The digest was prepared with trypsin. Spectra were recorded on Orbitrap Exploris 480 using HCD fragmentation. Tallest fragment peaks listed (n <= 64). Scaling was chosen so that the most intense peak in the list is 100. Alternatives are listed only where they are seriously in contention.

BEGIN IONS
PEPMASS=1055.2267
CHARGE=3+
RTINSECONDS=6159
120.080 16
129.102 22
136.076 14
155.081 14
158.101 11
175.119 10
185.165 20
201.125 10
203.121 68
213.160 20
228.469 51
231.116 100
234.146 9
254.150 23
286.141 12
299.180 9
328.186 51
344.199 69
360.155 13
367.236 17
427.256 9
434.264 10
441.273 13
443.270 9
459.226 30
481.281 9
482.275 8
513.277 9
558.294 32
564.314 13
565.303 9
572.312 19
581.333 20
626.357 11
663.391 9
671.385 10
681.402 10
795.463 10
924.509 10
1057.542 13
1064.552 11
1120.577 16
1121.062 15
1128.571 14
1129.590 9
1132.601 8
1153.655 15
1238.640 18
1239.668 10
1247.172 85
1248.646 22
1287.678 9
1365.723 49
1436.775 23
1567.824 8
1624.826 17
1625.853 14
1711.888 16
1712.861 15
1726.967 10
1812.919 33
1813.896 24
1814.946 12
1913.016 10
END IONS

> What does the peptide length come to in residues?
30 residues in total.

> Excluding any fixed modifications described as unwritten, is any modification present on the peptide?
No, nothing to report.

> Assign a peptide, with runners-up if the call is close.
MVLVDLPGVINTVTSGMAPDTKETIFSISK
Posterior probability: 99%

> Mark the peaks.
y2+ at 234.146, y4+ at 434.264, y5+ at 581.333, y7+ at 795.463, y10+ at 1153.655, y12+ at 1365.723, y13+ at 1436.775, y14+ at 1567.824, y15+ at 1624.826, y16+ at 1711.888, y17+ at 1812.919, y24++ at 1247.172, b2+ at 231.116, b3+ at 344.199, b4+ at 443.270, b5+ at 558.294, b6+ at 671.385, b9+ at 924.509, b22++ at 1120.577, y1-H2O+ at 129.102, y5-NH3+ at 564.314, y24-NH3++ at 1238.640, a2+ at 203.121, internal PG at 155.081, internal VL-CO at 185.165, internal TV at 201.125, internal VL at 213.160, internal PGV at 254.150, internal LVD at 328.186, internal LPGV at 367.236, internal VLVD at 427.256, internal LVDL at 441.273, internal PGVIN at 481.281, immonium F at 120.080

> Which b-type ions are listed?
b2, b3, b4, b5, b6, b9 and b22.

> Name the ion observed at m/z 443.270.
The ion b4+ gives the peak at m/z 443.270; it corresponds to the first 4 residues (MVLV), charge 1+.

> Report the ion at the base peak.
m/z 231.116 is identified as b2+, representing the first 2 residues (MV), charge 1+.

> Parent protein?
Dynamin-like GTPase OPA1, mitochondrial (OPA1, O60313), residues 394 to 423.